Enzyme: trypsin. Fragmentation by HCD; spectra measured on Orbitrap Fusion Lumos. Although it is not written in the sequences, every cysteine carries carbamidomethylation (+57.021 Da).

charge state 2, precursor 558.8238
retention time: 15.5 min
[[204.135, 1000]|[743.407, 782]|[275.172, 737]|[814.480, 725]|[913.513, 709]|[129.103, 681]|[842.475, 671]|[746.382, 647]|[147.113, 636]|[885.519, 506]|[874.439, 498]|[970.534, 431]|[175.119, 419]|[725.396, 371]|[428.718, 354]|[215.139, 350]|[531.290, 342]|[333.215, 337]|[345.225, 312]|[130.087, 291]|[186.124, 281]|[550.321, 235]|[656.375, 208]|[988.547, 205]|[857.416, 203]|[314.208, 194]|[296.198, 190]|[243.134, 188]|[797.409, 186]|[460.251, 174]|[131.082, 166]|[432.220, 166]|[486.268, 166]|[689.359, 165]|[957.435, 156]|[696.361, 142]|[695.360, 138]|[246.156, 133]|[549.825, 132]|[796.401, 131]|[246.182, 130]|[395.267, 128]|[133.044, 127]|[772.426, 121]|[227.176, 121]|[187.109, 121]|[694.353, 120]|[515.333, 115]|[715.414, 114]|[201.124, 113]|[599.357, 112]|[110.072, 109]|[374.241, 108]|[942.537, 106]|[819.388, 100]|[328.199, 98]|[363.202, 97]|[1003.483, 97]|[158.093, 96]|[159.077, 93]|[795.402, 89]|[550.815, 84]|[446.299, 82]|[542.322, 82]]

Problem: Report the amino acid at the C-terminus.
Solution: It is lysine (K).

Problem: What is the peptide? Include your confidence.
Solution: RVTELGSVAGK - very high, 99%

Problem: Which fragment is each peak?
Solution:
* 129.103 = y1-H2O
* 130.087 = y1-NH3
* 147.113 = y1
* 186.124 = y2-H2O
* 187.109 = y2-NH3
* 204.135 = y2
* 275.172 = y3
* 363.202 = b7-H2O^2
* 374.241 = y4
* 486.268 = b4
* 599.357 = b5
* 656.375 = b6
* 715.414 = a7
* 725.396 = b7-H2O
* 743.407 = b7
* 814.480 = a8
* 842.475 = b8
* 885.519 = a9
* 913.513 = b9
* 942.537 = y10-H2O
* 970.534 = b10
Probable co-eluting peptide: SACTYVGAER (2+, m/z 557.25): b2 159.077, y1 175.119, y4 432.220, y5 531.290, y6 694.353, y7 795.402